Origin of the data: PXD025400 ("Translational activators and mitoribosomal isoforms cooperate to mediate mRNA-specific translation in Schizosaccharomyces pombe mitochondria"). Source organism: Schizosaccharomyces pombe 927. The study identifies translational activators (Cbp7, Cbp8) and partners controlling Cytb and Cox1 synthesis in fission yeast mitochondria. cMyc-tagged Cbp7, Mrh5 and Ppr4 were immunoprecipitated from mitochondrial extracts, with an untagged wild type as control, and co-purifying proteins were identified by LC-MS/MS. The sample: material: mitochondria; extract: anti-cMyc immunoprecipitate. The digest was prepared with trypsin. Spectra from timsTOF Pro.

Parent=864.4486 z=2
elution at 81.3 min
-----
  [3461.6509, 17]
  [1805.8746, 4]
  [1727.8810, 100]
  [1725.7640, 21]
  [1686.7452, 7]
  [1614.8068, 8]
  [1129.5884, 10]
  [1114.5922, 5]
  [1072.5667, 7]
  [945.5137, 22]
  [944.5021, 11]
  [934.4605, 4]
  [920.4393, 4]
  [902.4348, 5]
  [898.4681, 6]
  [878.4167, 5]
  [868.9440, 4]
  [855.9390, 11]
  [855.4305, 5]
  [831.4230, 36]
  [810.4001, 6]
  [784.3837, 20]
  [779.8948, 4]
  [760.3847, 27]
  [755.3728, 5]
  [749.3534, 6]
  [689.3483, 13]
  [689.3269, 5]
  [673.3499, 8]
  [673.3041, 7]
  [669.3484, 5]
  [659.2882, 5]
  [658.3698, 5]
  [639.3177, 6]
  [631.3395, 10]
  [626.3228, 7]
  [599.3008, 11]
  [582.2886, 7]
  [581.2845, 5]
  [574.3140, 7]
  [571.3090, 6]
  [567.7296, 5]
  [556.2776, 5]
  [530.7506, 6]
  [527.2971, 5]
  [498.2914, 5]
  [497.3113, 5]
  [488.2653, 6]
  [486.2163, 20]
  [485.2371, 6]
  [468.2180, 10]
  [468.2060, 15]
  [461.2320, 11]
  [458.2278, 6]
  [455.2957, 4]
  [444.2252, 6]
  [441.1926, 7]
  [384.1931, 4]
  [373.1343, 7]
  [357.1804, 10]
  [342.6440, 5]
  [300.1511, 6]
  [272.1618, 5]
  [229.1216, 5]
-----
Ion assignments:
m/z 272.16: a(3)
m/z 300.15: b(3)
m/z 357.18: b(4)
m/z 373.13: internal-GEGE
m/z 458.23: a(5)
m/z 461.23: y(4)
m/z 468.21: b(5)-H2O
m/z 486.22: b(5)
m/z 571.31: a(6)
m/z 574.31: y(5)
m/z 581.28: b(6)-H2O
m/z 599.30: b(6)
m/z 689.35: y(6)
m/z 760.38: y(7)
m/z 784.38: b(8)
m/z 831.42: y(8)
m/z 855.43: precursor-H2O 2+
m/z 855.94: precursor-NH3 2+
m/z 944.50: y(9)
m/z 1072.57: y(10)
m/z 1129.59: y(11)
m/z 1614.81: y(16)
m/z 1727.88: precursor
Leading candidate: LGEGELGQLAADINAEK (high)
Monoisotopic mass: 1726.8737 Da; Error: +5.1 ppm; Bonds covered: 12 of 16; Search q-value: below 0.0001; Protein's organism: Schizosaccharomyces pombe